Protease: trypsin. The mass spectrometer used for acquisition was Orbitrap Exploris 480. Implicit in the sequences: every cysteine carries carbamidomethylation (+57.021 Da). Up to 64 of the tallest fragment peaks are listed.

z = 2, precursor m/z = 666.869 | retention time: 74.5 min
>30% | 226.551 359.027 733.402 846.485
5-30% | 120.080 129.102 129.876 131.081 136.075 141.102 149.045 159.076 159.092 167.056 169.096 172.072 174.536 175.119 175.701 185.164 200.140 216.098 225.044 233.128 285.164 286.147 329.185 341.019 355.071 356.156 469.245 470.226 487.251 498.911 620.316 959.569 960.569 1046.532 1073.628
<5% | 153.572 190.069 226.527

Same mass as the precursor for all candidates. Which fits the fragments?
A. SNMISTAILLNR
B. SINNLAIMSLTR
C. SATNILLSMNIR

Candidate C: SATNILLSMNIR. b and y ions matched in the spectrum: 1 for A, 1 for B and 7 for C.

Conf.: 0.99
Fragment assignments: a2 (131.08); b2 (159.08); y1 (175.12); b4-H2O (356.16); b5-H2O (469.25); b5-NH3 (470.23); b5 (487.25); y5 (620.32); y6 (733.40); y7 (846.49); y8 (959.57); y8 isotope (960.57)